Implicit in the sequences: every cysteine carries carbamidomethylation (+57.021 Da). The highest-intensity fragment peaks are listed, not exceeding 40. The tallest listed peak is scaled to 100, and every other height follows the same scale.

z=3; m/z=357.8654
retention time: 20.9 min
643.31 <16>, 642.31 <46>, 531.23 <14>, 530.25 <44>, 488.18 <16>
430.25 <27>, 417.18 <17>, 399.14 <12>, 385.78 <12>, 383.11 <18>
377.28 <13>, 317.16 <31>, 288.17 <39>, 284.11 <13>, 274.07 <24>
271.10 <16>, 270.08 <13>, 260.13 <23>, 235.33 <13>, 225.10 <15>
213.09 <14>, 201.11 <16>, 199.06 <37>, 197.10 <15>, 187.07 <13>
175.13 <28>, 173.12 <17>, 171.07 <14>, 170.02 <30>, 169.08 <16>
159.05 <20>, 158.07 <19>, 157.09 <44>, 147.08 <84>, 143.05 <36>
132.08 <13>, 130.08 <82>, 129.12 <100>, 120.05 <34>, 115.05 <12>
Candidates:
* DWKPDLGIK [99%]
Precursor error: -1.6 ppm; Explained intensity: 37%; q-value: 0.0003; Protein: Ubiquitin-conjugating enzyme E2 S (CG8188, Q9VX25); Residues: 105-113; Species: Drosophila melanogaster; Observed mass: 1070.574 Da; Residues the ladder does not order: D1-W2, P4-L6
Peak identities:
y1 +K: 147.08
y2 +I: 260.13
y3 +G: 317.16
y6 +PDL: 642.31
y7 2+ +K: 385.78
y1-H2O: 129.12
b2-H2O: 284.11
a2: 274.07
y4 or b3: 430.25
imm. W: 159.05
y6 13C: 643.31

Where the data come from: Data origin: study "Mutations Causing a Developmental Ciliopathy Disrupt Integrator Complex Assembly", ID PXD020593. The study covers Drosophila melanogaster and Homo sapiens. Recorded for this sample: strain: S2. The sample was digested using trypsin. Acquisition instrument: Orbitrap Fusion. Fragment masses are of low resolution, good to about 0.5 m/z.